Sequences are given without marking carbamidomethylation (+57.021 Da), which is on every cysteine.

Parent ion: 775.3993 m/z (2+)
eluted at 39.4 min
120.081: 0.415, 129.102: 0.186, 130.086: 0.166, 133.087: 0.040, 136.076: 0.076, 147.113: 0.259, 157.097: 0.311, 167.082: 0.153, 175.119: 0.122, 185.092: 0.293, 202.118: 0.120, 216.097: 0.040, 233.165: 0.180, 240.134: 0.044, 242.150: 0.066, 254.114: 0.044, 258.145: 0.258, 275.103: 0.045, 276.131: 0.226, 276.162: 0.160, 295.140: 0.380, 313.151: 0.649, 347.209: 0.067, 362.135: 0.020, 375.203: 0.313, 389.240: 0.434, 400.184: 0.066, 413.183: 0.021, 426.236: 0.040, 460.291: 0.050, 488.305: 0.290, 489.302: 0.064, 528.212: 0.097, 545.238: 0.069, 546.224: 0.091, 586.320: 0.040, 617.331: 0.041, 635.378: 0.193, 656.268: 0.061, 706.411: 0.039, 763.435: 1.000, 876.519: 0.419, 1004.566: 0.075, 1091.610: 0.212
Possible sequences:
  [-17.0265]-QYSPSQIGAFVLEK, probability 0.99
Theoretical neutral mass: 1548.7824 Da
Mass error: +1.1 ppm
Matched intensity: 83%
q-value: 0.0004
Species: Leishmania mexicana
Residues whose order the peaks leave open: Q1-Y2, L12-E13
Explained peaks: y7+ at 763.44; PSQ internal at 313.15; y3+ at 389.24; y8+ at 876.52; imm F at 120.08; PSQ-H2O internal at 295.14; GAFV internal at 375.20; SP-CO internal at 157.10; SP internal at 185.09; y4+ at 488.31; y1+ at 147.11; y2-H2O+ at 258.15; y10+ at 1091.61; y5+ at 635.38; y1-H2O+ at 129.10; y1-NH3+ at 130.09; SP-H2O internal at 167.08; b5-H2O+ at 528.21; b5+ at 546.22; imm Y at 136.08; QI internal at 242.15; SPSQ internal at 400.18; b6-H2O+ at 656.27; b2+ at 275.10; SQ internal at 216.10; y11-NH3++ at 586.32; PSQI internal at 426.24; y6+ at 706.41; b3+ at 362.14

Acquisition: Species: Leishmania mexicana MHOM/GT/2001/U1103. Digestion enzyme: trypsin. The measurements were made on Q Exactive.